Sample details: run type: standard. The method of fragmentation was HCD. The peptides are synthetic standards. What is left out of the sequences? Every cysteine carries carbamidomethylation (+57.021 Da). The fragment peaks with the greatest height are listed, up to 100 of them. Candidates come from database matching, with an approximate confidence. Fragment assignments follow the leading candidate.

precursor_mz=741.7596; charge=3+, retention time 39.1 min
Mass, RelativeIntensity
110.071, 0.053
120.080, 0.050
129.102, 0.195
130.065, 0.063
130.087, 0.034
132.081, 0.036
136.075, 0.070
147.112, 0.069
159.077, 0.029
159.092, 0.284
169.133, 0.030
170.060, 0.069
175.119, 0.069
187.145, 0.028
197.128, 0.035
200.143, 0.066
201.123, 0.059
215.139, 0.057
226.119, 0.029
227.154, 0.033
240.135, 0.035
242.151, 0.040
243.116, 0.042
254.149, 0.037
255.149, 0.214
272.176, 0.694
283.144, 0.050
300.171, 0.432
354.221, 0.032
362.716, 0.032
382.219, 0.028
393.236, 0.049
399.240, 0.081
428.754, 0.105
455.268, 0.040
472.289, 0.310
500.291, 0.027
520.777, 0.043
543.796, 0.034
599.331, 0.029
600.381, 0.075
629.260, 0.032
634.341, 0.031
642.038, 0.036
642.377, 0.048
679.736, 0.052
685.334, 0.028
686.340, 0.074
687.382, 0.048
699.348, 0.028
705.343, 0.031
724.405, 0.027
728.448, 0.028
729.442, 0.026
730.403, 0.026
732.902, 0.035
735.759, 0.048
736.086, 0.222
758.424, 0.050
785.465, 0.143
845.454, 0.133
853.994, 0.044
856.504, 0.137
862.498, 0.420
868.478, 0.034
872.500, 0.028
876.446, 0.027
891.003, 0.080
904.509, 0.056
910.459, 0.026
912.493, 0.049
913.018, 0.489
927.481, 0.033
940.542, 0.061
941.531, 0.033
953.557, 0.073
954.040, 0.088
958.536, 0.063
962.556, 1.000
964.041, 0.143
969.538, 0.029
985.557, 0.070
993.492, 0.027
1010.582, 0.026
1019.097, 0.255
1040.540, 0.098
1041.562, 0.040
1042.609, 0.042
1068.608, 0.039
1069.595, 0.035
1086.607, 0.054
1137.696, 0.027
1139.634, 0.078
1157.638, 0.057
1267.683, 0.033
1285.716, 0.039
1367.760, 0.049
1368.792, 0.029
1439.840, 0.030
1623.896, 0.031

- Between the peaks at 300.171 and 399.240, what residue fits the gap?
  That is a gap of 99.069, so it matches valine (V) (residue mass 99.068).

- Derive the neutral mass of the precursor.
  Multiplying (m/z − 1.00728) by 3 gives a neutral mass of 2222.257 Da.

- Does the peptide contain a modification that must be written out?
  No, none.

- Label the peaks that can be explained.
  175.119 y1 +R, 472.289 y4 +PSL, 600.381 y5 +K, 728.448 y6 +Q, 785.465 y7 +G, 393.236 y7++, 856.504 y8 +A, 428.754 y8++, 985.557 y9 +E, 1086.607 y10 +T, 543.796 y10++, 1157.638 y11 +A, 862.498 y16++, 913.018 y17++ +T, 962.556 y18++ +V, 642.038 y18+++, 1019.097 y19++ +L, 679.736 y19+++, 300.171 b2 +WL, 399.240 b3 +V, 500.291 b4 +T, 953.557 b8, 1137.696 b10 +LA, 1367.760 b12 +TE, 1623.896 b15 +AGQ, 455.268 y4-NH3, 1139.634 y11-H2O, 853.994 y16-NH3++, 904.509 y17-NH3++, 954.040 y18-NH3++, 1010.582 y19-NH3++, 272.176 a2, 735.759 parent-H2O+++, 736.086 parent-NH3+++, 169.133 int. PV-CO, 187.145 int. TL-CO, 197.128 int. PV, 201.123 int. VT, 215.139 int. TL, 159.092 Imm-W, 642.377 y18+++ 13C

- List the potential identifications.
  {"WLVTPVRTLATEAGQKPSLR": "firm"}